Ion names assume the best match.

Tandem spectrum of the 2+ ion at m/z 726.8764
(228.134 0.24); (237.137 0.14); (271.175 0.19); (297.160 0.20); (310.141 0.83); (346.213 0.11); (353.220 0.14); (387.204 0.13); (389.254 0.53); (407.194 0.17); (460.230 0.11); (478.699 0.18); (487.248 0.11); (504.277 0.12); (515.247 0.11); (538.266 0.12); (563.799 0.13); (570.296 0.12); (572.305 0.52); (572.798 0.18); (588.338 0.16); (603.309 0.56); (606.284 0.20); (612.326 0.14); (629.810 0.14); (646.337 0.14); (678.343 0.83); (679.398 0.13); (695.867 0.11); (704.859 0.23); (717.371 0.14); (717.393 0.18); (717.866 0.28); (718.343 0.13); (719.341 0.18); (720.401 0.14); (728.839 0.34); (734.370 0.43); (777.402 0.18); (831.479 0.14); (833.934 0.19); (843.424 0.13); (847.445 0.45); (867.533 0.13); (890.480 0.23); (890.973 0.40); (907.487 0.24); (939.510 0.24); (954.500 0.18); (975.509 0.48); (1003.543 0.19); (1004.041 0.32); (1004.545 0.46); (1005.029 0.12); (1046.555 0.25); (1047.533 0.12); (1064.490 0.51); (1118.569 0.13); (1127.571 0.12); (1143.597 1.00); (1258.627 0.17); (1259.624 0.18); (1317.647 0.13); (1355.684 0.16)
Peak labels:
389.254	y3 +ITR
504.277	y4 +D
734.370	y6 +TE
847.445	y7 +L
975.509	y8 +Q
1046.555	y9 +A
1143.597	y10 +P
572.305	y10^2
1258.627	y11 +D
629.810	y11^2
1355.684	y12 +P
678.343	y12^2
310.141	b3 +PPD
407.194	b4 +P
606.284	b6 +AQ
1064.490	b10
487.248	y4-NH3
563.799	y10-NH3^2
717.866	precursor-H2O^2
1259.624	y11 13C
Match: PPDPAQLTEDITR (0.99)
Molecular formula: C62H101N17O23
Calculated monoisotopic mass: 1451.7256 Da
Error: +8.7 ppm
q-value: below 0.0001
Measured neutral mass: 1451.738 Da
Specificity: one end was not made by the enzyme
Order not fixed by the main ion series: T8-E9, I11-R13

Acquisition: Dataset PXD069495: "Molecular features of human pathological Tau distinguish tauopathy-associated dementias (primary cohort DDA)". The sample originates from Homo sapiens. Recorded for this sample: material: cerebral cortex; clinical group: chronic traumatic encephalopathy; extract: sarkosyl-insoluble fraction. The digest was prepared with trypsin. The instrument was timsTOF Pro.